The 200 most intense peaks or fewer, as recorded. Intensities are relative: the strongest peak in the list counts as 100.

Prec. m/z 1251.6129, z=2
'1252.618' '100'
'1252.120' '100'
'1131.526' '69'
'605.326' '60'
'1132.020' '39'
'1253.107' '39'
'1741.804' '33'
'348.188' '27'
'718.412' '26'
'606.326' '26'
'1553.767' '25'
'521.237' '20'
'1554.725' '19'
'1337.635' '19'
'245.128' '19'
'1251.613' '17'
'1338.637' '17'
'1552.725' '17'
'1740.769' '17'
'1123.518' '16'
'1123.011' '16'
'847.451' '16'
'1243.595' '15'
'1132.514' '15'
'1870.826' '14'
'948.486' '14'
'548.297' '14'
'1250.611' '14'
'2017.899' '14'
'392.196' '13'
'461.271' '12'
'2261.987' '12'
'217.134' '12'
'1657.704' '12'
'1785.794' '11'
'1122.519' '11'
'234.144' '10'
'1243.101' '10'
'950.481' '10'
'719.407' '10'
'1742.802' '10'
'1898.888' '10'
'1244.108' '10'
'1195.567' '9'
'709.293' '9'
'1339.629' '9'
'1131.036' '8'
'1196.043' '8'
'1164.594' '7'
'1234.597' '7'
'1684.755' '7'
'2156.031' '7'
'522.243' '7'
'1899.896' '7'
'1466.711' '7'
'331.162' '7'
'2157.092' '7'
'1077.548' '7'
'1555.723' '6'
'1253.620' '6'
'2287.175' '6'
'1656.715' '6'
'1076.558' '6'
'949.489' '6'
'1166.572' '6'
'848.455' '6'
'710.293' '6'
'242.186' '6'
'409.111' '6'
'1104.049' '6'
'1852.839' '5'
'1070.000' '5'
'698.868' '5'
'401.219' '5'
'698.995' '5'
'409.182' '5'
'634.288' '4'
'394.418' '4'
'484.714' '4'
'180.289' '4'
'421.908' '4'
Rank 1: LKPFFEGMSQSSSQTEIGSLNSK
Est. probability: 99%
Lower-ranked matches: none in contention
Mods: none; Precursor error: +0.2 ppm; Intensity explained: 42%; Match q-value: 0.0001; Taxon: Mus musculus; Observed mass: 2501.211 Da; Order taken from the database: L1-K2, P3-M8, S9-Q10, S22-K23
Fragment matches: y6 (605.326); y3 (348.188); y7 (718.412); y6 isotope (606.326); int. PFFE (521.237); b14 (1554.725); y13 (1337.635); int. PF (245.128); precursor++ (1251.613); y13 isotope (1338.637); y15 (1552.725); y21-NH3++ 2nd isotope (1123.518); y21-NH3++ isotope (1123.011); y8 (847.451); precursor-NH3++ isotope (1243.595); y9 (948.486); y5 (548.297); int. PFF (392.196); y4 (461.271); int. PF-CO (217.134); y21-NH3++ (1122.519); y2 (234.144); precursor-NH3++ (1243.101); b8 (950.481); y13 2nd isotope (1339.629); y21++ (1131.036); b11-H2O (1234.597); int. PFFE isotope (522.243); y3-NH3 (331.162); b14 isotope (1555.723); y10 (1076.558); y9 isotope (949.489); y8 isotope (848.455); b2 (242.186); y18-NH3 (1852.839)

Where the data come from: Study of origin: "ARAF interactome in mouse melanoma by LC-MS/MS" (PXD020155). The origin of the sample is Mus musculus. The study asks which proteins bind ARAF in NRAS-mutated mouse melanoma cells. Endogenous ARAF was immunoprecipitated from ARAF-only cells (BRAF and CRAF double knockout, 5 replicates) and from control cells with shRNA knockdown of ARAF (4 replicates). The immune complexes were compared by label-free quantitative LC-MS/MS. Digestion enzyme: trypsin. The instrument was Q Exactive HF-X, and the fragmentation method was HCD.